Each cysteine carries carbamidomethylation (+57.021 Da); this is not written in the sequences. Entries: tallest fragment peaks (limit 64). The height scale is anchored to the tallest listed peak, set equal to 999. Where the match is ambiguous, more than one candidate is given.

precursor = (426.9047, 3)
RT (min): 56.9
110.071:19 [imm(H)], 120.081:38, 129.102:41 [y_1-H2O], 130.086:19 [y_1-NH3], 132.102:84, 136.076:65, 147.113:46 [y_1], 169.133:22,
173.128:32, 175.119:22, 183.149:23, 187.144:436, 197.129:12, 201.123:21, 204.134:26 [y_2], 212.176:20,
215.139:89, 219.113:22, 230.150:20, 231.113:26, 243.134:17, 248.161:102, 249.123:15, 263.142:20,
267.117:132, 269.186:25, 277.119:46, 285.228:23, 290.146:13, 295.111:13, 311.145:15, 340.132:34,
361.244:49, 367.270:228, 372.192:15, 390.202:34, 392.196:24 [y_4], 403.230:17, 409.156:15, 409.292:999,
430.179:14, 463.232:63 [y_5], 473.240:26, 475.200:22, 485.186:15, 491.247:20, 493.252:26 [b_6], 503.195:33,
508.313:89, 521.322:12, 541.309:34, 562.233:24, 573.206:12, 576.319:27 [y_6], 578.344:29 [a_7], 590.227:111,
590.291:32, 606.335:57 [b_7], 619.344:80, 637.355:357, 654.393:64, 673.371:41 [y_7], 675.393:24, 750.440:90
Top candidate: GAGHIGLPLAGMGK [0.90]
PTMs: none
Elemental formula: C56H95N17O15S
Precursor error: +0.7 ppm
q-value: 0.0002
Observed mass: 1277.692 Da
Order taken from the database: G1-G6, G11-M12

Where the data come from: Digestion protease: trypsin. The experiment used Orbitrap Exploris 480 as its mass spectrometer.